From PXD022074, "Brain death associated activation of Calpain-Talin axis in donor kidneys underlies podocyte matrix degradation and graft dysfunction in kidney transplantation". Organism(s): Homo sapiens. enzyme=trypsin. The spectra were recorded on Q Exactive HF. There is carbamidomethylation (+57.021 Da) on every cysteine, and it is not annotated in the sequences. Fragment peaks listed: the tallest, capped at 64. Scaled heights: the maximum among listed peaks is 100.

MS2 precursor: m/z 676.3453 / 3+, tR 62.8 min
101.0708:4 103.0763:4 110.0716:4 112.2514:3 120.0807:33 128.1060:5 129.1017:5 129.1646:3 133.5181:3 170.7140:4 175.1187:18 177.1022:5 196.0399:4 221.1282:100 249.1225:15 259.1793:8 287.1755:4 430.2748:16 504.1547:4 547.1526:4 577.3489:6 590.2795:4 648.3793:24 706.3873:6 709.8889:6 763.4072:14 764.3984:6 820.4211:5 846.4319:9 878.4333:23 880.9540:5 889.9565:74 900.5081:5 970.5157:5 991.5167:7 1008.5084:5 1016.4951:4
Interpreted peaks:
| m/z | ion |
|---|---|
| 175.1187 | y1 |
| 430.2748 | y4 |
| 577.3489 | y5 |
| 648.3793 | y6 |
| 763.4072 | y7 |
| 878.4333 | y8 |
| 991.5167 | y9 |
| 709.8889 | y13^2 |
| 846.4319 | y16^2 |
| 889.9565 | y17^2 |
| 249.1225 | b2 |
| 880.9540 | y17-H2O^2 |
| 221.1282 | a2 |
| 120.0807 | F immonium |
Sequence: TFSSADRASLIDDAFALAR
Probability: 0.99
Also possible: none found
Modified residues: none; Chemical formula: C88H139N25O30; Monoisotopic mass: 2026.0120 Da; Error: +1.0 ppm; Bond coverage: 10 of 18; Source protein: Glutamyl aminopeptidase (ENPEP, Q07075); Position in protein: 649-667; Species: Homo sapiens